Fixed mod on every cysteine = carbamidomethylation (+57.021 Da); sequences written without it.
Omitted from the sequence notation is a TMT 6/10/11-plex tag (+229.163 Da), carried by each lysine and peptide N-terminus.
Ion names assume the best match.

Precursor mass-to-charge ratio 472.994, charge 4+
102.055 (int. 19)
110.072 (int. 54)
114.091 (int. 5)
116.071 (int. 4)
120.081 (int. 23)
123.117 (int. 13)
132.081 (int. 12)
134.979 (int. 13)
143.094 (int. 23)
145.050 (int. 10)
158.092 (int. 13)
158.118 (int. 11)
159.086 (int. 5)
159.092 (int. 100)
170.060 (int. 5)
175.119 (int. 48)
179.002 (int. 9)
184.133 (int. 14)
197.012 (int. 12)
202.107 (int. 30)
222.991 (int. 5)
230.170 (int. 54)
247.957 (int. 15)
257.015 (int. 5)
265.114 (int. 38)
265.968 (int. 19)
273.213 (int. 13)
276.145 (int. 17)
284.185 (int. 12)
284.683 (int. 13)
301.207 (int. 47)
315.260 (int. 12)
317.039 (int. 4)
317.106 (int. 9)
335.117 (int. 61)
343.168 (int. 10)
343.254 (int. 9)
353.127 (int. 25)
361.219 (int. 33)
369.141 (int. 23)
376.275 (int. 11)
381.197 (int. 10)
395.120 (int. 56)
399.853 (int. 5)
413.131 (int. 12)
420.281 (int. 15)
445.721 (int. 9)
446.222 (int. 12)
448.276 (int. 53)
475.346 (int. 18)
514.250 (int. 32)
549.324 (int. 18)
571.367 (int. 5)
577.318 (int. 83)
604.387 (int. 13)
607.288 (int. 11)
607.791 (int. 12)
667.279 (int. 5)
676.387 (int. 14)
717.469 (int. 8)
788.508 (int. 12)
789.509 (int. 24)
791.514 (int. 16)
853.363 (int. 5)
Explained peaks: 175.12 -> y1 +R; 361.22 -> y3 +SV; 381.20 -> y6²⁺ +RED; 445.72 -> y7²⁺ +E; 514.25 -> y8²⁺ +H; 343.17 -> y8³⁺; 607.29 -> y9²⁺ +W; 301.21 -> b1 +A; 448.28 -> b2 +F; 577.32 -> b3 +E; 676.39 -> b4 +V; 158.09 -> y1-NH3; 273.21 -> a1; 420.28 -> a2; 549.32 -> a3; 102.06 -> imm. E; 110.07 -> imm. H; 120.08 -> imm. F; 159.09 -> imm. W; 230.17 -> whole tag; 607.79 -> y9²⁺ iso1
First choice: AFEVWHEREDSVR
Match confidence: 0.99
Modifications: only the fixed ones
Molecular formula: C81[13C]4H126N23[15N]O25
Monoisotopic mass: 1887.9430 Da
Explained intensity: 51%
Bond coverage: 9 of 12
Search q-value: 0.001
From protein: Obscurin (Obscn, A2AAJ9)
Stretches of unproven order: R8-D10, S11-V12

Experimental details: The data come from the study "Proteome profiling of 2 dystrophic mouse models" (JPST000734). Origin (species): Mus musculus. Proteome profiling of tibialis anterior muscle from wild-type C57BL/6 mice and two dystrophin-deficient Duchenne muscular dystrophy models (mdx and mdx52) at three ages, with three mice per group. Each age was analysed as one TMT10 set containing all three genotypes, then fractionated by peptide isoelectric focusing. Sample conditions: strain: C57BL/6 background; material: tibialis anterior muscle; health: mixed: healthy and Duchenne muscular dystrophy models; multiplexed genotypes: wild type, mdx, mdx52 (3 mice each); fraction: IEF fraction 69. The peptides result from digestion with trypsin. Setup: Q Exactive, HCD.